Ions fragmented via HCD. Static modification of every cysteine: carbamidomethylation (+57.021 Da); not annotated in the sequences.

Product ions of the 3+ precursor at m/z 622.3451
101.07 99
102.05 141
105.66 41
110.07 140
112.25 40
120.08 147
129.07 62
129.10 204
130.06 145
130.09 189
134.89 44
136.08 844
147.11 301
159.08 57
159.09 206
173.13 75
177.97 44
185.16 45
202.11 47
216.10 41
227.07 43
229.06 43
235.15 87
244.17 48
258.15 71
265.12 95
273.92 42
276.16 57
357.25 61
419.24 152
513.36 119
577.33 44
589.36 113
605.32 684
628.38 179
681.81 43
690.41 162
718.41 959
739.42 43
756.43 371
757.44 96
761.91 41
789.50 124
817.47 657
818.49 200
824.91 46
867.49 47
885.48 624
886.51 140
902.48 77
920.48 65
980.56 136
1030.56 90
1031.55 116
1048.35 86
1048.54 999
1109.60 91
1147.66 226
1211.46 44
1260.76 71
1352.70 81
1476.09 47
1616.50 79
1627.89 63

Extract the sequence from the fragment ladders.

The neutral mass of the precursor (m/z 622.3451, 3+) is 1864.013 Da.

y ladder, read from the C-terminal end, beginning with water plus a proton (19.018):
y1 147.11: +128.09 = K
y3 357.25: +210.14 = a gap that may be L/I + P (this step gives no order)
y4 513.36: +156.11 = R
y5 628.38: +115.02 = D
y6 756.43: +128.05 = Q
y7 885.48: +129.05 = E
y8 1048.54: +163.06 = Y
Gap from the last y ion to MH+: 816.48 = residues not identified by this step

b ladder (N-terminus first), start = proton (1.007):
b(n) 419.24: +418.23 = residues not identified by this step
b(n) 605.32: +186.08 = W
b(n) 718.41: +113.09 = L/I
b(n) 817.47: +99.06 = V

Sequence with mass gaps: (418.23 Da)WLVYEQDR(210.14 Da)K. L stands for leucine or isoleucine, which have the same mass.

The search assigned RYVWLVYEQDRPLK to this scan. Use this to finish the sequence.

418.23 = RYV (calculated 418.233)
210.14 = PL (calculated 210.137)
Total: 1864.000 Da calculated, 1864.013 Da from the precursor.

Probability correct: 90%
Fragment ions: 101.07 imm Q; 102.05 imm E; 129.10 y_1-18; 130.09 y_1-17; 136.08 imm Y; 147.11 y_1; 159.09 imm W; 357.25 y_3; 419.24 b_3; 513.36 y_4; 605.32 b_4; 628.38 y_5; 690.41 a_5; 718.41 b_5; 739.42 y_6-17; 756.43 y_6; 817.47 b_6; 885.48 y_7; 1048.54 y_8